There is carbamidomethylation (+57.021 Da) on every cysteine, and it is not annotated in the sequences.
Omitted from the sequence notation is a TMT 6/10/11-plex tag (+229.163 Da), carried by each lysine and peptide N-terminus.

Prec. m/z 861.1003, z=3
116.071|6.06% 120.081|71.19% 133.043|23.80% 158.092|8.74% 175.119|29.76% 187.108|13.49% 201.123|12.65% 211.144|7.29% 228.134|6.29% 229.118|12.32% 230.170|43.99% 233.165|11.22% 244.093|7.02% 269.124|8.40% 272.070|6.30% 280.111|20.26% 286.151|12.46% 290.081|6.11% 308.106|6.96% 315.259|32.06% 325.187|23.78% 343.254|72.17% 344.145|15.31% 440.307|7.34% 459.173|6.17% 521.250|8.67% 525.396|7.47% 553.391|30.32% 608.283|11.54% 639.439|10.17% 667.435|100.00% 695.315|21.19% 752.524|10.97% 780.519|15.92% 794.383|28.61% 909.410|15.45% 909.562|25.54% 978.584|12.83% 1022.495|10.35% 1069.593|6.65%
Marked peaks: [(175.119, "y1"), (521.250, "y4"), (608.283, "y5"), (695.315, "y6"), (794.383, "y7"), (909.410, "y8"), (1022.495, "y9"), (343.254, "b1"), (440.307, "b2"), (553.391, "b3"), (667.435, "b4"), (780.519, "b5"), (909.562, "b6"), (1069.593, "b7"), (158.092, "y1-NH3"), (286.151, "y2-NH3"), (315.259, "a1"), (525.396, "a3"), (639.439, "a4"), (752.524, "a5"), (187.108, "int. VS"), (201.123, "int. LD-CO"), (211.144, "int. PL"), (228.134, "int. LN"), (229.118, "int. LD"), (272.070, "int. EC-H2O"), (280.111, "int. CF-CO"), (290.081, "int. EC"), (308.106, "int. CF"), (325.187, "int. PLN"), (344.145, "int. LDD"), (459.173, "int. DDID"), (120.081, "imm F"), (133.043, "imm C(cam)"), (230.170, "cleaved tag")]
Rank 1: LPLNIECFLDDIDVSSSMQR
Est. probability: 0.99
Modified residues: only the fixed ones
Molecular formula: C108[13C]4H182N27[15N]O37S2
Monoisotopic mass: 2580.2767 Da
Mass error: +0.9 ppm
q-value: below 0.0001
Protein: Hsc70Cb, isoform G (Hsp110, M9MSL3)
Protein's organism: Drosophila melanogaster
Measured neutral mass: 2580.279 Da

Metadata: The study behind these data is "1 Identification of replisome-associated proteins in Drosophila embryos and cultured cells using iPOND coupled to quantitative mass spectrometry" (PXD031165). Sample origin: Drosophila melanogaster. The sample: material: whole embryos; time: 3-5 h after egg laying (post-MZT); extract: iPOND streptavidin pull-down of EdU-labelled nascent chromatin; multiplexed conditions: EdU pulse and thymidine chase replicates. The proteins had been digested by trypsin. Fragmented using HCD.